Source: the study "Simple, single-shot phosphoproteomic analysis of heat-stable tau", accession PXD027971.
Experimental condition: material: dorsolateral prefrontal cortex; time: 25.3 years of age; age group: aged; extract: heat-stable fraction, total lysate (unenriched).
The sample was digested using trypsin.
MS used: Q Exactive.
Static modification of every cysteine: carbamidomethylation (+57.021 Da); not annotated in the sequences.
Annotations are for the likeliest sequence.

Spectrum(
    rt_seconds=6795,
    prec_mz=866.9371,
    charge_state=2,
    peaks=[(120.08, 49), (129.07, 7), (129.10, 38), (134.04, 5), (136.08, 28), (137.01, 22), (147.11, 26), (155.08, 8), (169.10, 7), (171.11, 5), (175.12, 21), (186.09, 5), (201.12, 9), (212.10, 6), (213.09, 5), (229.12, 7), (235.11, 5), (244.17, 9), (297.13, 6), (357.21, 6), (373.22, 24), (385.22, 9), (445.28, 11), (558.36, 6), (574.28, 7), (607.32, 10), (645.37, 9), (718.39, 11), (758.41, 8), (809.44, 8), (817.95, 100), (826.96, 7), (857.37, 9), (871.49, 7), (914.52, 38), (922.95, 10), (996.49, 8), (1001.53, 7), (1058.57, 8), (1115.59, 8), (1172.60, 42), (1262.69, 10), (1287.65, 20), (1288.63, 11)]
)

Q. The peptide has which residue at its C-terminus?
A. K, lysine.

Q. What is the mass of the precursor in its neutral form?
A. Neutral mass: 1731.860 Da; formula: (m/z − 1.00728) × 2.

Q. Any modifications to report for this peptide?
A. Negative.

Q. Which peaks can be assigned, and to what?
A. 147.11 y1, 445.28 y4, 558.36 y5, 718.39 y6, 914.52 y8, 1001.53 y9, 1058.57 y10, 1115.59 y11, 1172.60 y12, 229.12 b2, 129.10 y1-18, 357.21 y3-17, 201.12 a2, 120.08 imm F

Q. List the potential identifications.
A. LDFGQGGGSPVCLAQVK
Estimated probability: 99%
Also possible: none close

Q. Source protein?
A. Zinc finger piccolo-type domain-containing protein (EGK_11633, G7MIM0, Macaca mulatta), residues 1775 to 1791 (not unique: other genes encoding it, 1).

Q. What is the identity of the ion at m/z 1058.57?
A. The peak at m/z 1058.57 is the ion y10, which here means the last 10 residues (GSPVCLAQVK), charge 1+.

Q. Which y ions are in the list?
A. y1, y4, y5, y6, y8, y9, y10, y11 and y12.